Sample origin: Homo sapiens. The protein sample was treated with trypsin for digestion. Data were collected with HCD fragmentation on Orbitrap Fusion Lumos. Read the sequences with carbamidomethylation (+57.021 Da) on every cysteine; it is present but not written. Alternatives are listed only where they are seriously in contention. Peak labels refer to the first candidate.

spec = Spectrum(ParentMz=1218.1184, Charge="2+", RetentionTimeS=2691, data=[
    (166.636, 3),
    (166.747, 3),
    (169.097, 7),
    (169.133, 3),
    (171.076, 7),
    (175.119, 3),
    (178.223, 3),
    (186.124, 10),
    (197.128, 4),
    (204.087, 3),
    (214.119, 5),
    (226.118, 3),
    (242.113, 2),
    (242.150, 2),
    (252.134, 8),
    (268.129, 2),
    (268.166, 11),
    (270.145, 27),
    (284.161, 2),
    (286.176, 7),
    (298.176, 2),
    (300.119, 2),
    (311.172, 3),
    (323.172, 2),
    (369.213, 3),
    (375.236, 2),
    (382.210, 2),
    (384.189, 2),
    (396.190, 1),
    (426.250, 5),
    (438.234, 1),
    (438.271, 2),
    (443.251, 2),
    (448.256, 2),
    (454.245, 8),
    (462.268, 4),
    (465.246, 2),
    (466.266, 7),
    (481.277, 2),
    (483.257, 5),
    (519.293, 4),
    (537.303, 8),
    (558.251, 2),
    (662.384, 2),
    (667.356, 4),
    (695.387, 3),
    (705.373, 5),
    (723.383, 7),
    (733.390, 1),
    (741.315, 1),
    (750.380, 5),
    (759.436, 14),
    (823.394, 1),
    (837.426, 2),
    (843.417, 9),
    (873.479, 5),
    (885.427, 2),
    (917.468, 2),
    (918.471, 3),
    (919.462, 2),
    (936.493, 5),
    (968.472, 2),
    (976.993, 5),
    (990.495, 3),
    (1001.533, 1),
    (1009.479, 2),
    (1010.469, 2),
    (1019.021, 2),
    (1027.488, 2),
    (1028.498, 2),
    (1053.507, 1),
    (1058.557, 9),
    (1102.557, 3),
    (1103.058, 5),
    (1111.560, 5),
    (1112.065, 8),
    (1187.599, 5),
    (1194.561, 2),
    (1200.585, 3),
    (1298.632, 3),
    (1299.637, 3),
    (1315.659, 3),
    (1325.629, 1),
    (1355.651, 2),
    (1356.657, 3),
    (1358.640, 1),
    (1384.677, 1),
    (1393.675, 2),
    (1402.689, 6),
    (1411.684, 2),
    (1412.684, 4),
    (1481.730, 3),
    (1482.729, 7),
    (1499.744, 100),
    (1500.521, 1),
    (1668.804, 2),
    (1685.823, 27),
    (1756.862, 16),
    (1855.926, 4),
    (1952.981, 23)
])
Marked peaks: 175.119 -> y(1) +R | 375.236 -> y(3) +SI | 462.268 -> y(4) +S | 662.384 -> y(6) +SL | 759.436 -> y(7) +P | 873.479 -> y(8) +N | 1001.533 -> y(9) +Q | 1058.557 -> y(10) +G | 1187.599 -> y(11) +E | 1315.659 -> y(12) +Q | 1402.689 -> y(13) +S | 1499.744 -> y(14) +P | 750.380 -> y(14)(2+) | 1685.823 -> y(15) +W | 843.417 -> y(15)(2+) | 1756.862 -> y(16) +A | 1855.926 -> y(17) +V | 1952.981 -> y(18) +P | 976.993 -> y(18)(2+) | 1111.560 -> y(21)(2+) +PAT | 214.119 -> b(2) +NV | 311.172 -> b(3) +P | 382.210 -> b(4) +A | 483.257 -> b(5) +T | 936.493 -> b(9) | 1298.632 -> y(12)-NH3 | 1384.677 -> y(13)-H2O | 1481.730 -> y(14)-H2O | 1482.729 -> y(14)-NH3 | 1668.804 -> y(15)-NH3 | 968.472 -> y(18)-NH3(2+) | 1103.058 -> y(21)-NH3(2+) | 465.246 -> b(5)-H2O | 733.390 -> b(8)-NH3 | 919.462 -> b(9)-NH3 | 1102.557 -> b(11)-H2O | 186.124 -> a(2) | 169.097 -> internal-PA | 169.133 -> internal-VP-CO | 197.128 -> internal-VP | 252.134 -> internal-PAT-H2O | 268.166 -> internal-VPA | 270.145 -> internal-PAT | 298.176 -> internal-TPV | 369.213 -> internal-VPAT | 454.245 -> internal-PVAW | 466.266 -> internal-PATPV | 537.303 -> internal-PATPVA | 1112.065 -> y(21)(2+) M+1 | 1299.637 -> y(12)-NH3 M+1
Peptide call: NVPATPVAWPSQEGQNPSLSSIR
P(correct): 99%
Other contenders: none found
Chemical formula: C106H167N31O35; Theoretical neutral mass: 2434.2241 Da; Mass error: -0.8 ppm; Share of listed intensity explained: 76%; Bond coverage: 19 of 22; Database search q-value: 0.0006; From protein: Carbamoyl-phosphate synthase [ammonia], mitochondrial (CPS1, P31327); Protein's organism: Homo sapiens; Neutral mass: 2434.222 Da; Cleavage: one end was not made by the enzyme